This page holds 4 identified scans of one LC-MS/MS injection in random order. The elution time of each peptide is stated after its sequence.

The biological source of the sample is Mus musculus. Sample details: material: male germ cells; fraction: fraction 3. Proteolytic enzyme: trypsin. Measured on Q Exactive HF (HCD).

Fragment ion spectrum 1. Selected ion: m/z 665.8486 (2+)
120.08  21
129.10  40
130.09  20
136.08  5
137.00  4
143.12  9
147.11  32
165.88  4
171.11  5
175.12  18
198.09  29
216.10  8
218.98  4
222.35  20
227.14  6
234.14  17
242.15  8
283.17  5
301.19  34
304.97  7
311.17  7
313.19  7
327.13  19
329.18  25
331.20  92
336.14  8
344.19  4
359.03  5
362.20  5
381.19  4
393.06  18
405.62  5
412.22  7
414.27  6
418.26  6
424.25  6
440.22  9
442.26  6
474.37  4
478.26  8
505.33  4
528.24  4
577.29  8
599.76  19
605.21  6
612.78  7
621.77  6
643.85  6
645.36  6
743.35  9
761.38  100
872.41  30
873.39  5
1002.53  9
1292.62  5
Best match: GTGLLQPSGGTQSK [99%]
Marked peaks: {"y1": 147.11, "y2": 234.14, "y3": 362.20, "y6": 577.29, "y8": 761.38, "y8 2+": 381.19, "y10": 1002.53, "b3": 216.10, "b4": 329.18, "b5": 442.26, "y1-H2O": 129.10, "y1-NH3": 130.09, "y3-H2O": 344.19, "y9-NH3": 872.41, "b3-H2O": 198.09, "b4-H2O": 311.17, "b5-H2O": 424.25, "a4": 301.19, "a5": 414.27, "internal GL-CO": 143.12, "internal GL": 171.11, "internal LQ": 242.15, "internal PSGGTQ": 528.24}
RT: 28.1 min

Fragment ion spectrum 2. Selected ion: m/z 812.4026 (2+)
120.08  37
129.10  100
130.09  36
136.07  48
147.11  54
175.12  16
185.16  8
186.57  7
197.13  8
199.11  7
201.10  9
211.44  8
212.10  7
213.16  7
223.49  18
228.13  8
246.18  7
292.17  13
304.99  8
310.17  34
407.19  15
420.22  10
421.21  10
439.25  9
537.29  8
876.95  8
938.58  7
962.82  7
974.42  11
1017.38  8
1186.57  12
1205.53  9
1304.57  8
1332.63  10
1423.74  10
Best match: KYN[Deamidated]FQYELVQYK [99%]
Marked peaks: {"y1": 147.11, "y2": 310.17, "y4": 537.29, "y10": 1332.63, "b2": 292.17, "b3": 407.19, "b7": 974.42, "b9": 1186.57, "y1-H2O": 129.10, "y1-NH3": 130.09, "y3-NH3": 421.21, "internal LV-CO": 185.16, "internal LV": 213.16, "internal VQ": 228.13, "Imm-F": 120.08, "Imm-Y": 136.07}
RT: 61.1 min

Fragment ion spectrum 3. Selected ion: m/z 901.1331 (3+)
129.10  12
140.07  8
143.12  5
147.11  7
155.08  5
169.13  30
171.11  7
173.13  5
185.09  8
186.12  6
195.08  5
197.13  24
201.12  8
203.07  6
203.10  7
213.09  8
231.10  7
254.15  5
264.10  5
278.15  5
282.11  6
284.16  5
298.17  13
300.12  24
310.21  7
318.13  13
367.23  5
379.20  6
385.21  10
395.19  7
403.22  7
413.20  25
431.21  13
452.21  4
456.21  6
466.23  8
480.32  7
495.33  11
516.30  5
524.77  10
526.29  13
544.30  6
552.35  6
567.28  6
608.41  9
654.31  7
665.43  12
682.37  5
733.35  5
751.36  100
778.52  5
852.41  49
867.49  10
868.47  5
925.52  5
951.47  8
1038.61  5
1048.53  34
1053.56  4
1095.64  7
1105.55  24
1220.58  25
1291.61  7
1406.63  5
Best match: ETSLLGKPVLGLSDAN[Deamidated]GPVTPSTSTMK [99%]
Marked peaks: {"y1": 147.11, "y2": 278.15, "y3": 379.20, "y4": 466.23, "y5": 567.28, "y6": 654.31, "y7": 751.36, "y8": 852.41, "y9": 951.47, "y10": 1048.53, "y10 2+": 524.77, "y11": 1105.55, "y12": 1220.58, "y13": 1291.61, "y14": 1406.63, "b2": 231.10, "b3": 318.13, "b4": 431.21, "b5": 544.30, "b10": 1038.61, "b11": 1095.64, "y1-H2O": 129.10, "y7-H2O": 733.35, "b2-H2O": 213.09, "b3-H2O": 300.12, "b4-H2O": 413.20, "b5-H2O": 526.29, "a2": 203.10, "a4": 403.22, "internal LG-CO": 143.12, "internal GP": 155.08, "internal PV-CO": 169.13, "internal LG": 171.11, "internal SL-CO": 173.13, "internal PS": 185.09, "internal GK": 186.12, "internal PV": 197.13, "internal SL": 201.12, "internal SD": 203.07, "internal GPV": 254.15, "internal PVT": 298.17, "internal PVL": 310.21, "internal PVLG": 367.23, "internal VTPS": 385.21, "internal PVLGL": 480.32}
RT: 69.2 min

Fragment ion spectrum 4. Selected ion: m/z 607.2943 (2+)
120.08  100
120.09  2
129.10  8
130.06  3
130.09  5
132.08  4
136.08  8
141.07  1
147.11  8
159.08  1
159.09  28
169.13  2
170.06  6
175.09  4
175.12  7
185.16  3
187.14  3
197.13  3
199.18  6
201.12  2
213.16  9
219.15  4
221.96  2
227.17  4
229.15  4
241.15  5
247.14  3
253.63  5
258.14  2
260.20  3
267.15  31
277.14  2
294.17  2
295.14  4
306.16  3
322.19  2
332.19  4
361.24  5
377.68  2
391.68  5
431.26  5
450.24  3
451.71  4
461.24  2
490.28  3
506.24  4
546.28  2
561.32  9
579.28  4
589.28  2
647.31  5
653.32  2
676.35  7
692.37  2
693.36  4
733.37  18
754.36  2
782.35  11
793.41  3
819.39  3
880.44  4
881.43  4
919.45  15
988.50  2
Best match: FFWGN[Deamidated]AETLK [99%]
Marked peaks: {"y1": 147.11, "y2": 260.20, "y3": 361.24, "y4": 490.28, "y5": 561.32, "y6": 676.35, "y7": 733.37, "y8": 919.45, "b2": 295.14, "y1-H2O": 129.10, "y1-NH3": 130.09, "y8-NH3 2+": 451.71, "a2": 267.15, "Imm-F": 120.08, "Imm-W": 159.09}
RT: 73.7 min